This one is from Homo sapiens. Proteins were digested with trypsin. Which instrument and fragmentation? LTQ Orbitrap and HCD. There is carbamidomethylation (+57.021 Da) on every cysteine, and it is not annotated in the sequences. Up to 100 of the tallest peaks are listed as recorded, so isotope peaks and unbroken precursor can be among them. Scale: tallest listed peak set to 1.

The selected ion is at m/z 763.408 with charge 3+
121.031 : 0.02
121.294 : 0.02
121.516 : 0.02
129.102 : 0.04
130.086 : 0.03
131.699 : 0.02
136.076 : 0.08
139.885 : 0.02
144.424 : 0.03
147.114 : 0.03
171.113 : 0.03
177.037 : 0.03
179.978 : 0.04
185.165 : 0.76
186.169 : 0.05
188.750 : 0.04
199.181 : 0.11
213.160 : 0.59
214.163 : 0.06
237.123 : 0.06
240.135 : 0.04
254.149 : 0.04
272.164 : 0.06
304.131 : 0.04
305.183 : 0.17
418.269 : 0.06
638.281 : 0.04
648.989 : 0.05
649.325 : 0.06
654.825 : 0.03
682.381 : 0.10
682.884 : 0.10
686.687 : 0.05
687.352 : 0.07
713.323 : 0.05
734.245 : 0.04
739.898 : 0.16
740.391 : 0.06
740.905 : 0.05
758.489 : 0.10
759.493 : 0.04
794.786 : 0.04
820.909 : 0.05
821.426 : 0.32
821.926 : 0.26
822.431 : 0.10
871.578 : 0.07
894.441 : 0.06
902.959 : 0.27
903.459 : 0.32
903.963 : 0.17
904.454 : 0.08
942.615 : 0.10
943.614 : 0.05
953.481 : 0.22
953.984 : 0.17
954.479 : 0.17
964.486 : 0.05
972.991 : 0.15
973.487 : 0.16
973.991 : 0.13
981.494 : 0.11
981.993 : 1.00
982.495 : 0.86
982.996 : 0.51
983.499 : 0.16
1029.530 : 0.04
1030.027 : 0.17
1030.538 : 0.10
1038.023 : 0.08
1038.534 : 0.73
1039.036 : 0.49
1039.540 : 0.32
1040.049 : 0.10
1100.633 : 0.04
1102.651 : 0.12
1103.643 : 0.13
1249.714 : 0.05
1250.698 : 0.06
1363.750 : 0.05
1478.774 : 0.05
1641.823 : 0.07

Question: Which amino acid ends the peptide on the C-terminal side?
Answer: That is lysine (K).

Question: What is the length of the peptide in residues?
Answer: 20 residues.

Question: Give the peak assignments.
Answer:
147.11	y1+ +K
305.18	y3+ +GT
418.27	y4+ +I
758.49	y7+ +ARL
871.58	y8+ +I
942.62	y9+ +A
1102.65	y10+ +C
1249.71	y11+ +F
1363.75	y12+ +N
682.38	y12++
1478.77	y13+ +D
739.90	y13++
821.43	y14++ +Y
902.96	y15++ +Y
953.48	y16++ +T
981.99	y17++ +G
1038.53	y18++ +I
213.16	b2+ +VL
129.10	y1-H2O+
130.09	y1-NH3+
894.44	y15-NH3++
972.99	y17-H2O++
1029.53	y18-H2O++
1030.03	y18-NH3++
185.17	a2+
171.11	int. IG
136.08	imm(Y)
186.17	a2+ M+1
214.16	b2+ M+1
682.88	y12++ M+1
759.49	y7+ M+1
821.93	y14++ M+1
822.43	y14++ M+2
903.46	y15++ M+1
903.96	y15++ M+2
943.61	y9+ M+1
953.98	y16++ M+1
954.48	y16++ M+2
973.49	y17-H2O++ M+1
973.99	y17-H2O++ M+2
982.50	y17++ M+1
983.00	y17++ M+2
983.50	y17++ M+3
1039.04	y18++ M+1
1039.54	y18++ M+2
1040.05	y18++ M+3

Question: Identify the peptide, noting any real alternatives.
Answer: {"VLIGTYYDNFCAIARLIGTK": "confident, 99%"}

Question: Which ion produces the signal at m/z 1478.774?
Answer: m/z 1478.774 is y13+: the last 13 residues (DNFCAIARLIGTK), charge 1+.

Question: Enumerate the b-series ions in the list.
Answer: b2.

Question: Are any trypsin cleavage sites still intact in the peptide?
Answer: Yes; the enzyme missed 1, after R15.